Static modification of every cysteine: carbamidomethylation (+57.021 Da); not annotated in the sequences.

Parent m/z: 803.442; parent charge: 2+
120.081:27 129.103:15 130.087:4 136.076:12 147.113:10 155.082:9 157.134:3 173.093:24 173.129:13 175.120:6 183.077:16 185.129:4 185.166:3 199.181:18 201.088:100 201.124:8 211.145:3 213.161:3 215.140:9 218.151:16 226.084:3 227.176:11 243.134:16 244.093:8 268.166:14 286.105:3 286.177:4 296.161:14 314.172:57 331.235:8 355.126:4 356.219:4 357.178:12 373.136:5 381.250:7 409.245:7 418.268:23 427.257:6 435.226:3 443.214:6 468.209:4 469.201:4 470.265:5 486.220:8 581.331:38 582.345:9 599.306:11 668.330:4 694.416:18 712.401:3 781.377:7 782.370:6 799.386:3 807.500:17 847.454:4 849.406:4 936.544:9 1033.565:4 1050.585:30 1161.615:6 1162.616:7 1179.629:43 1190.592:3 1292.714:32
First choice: EAIIENELIYSLAK (very high)
Mods: none; Formula: C73H120N16O24; Theoretical neutral mass: 1604.8661 Da; Explained intensity: 82%; Backbone bonds with an ion: 12 of 13; Species: Ectocarpus siliculosus; Precursor neutral mass: 1604.869 Da; Stretches of unproven order: E1-A2
Annotation:
- 129.103: y1-H2O
- 130.087: y1-NH3
- 136.076: imm. Y
- 147.113: y1
- 157.134: internal-AI-CO
- 173.093: a2
- 183.077: b2-H2O
- 185.129: internal-AI
- 199.181: internal-II-CO
- 201.088: b2
- 201.124: y2-NH3
- 215.140: internal-IE-CO
- 218.151: y2
- 226.084: internal-EN-H2O
- 227.176: internal-II
- 243.134: internal-IE
- 244.093: internal-EN
- 286.177: a3
- 296.161: b3-H2O
- 314.172: b3
- 331.235: y3
- 355.126: internal-ENE-H2O
- 356.219: internal-IIE
- 357.178: internal-IEN
- 373.136: internal-ENE
- 409.245: b4-H2O
- 418.268: y4
- 427.257: b4
- 435.226: internal-YSLA
- 470.265: internal-IIEN
- 486.220: internal-IENE
- 581.331: y5
- 694.416: y6
- 781.377: b7-H2O
- 799.386: b7
- 807.500: y7
- 936.544: y8
- 1033.565: y9-NH3
- 1050.585: y9
- 1161.615: y10-H2O
- 1162.616: y10-H2O M+1
- 1179.629: y10
- 1292.714: y11

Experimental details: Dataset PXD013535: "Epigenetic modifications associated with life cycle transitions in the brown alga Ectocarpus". Sample species: Ectocarpus siliculosus. Recorded for this sample: strain: Ec32; material: histones from isolated nuclei; extract: acid-extracted histones, SDS-PAGE gel band, protease digest. Protease for the digest: trypsin. Instrument used: Q Exactive HF-X. Fragmentation used: HCD.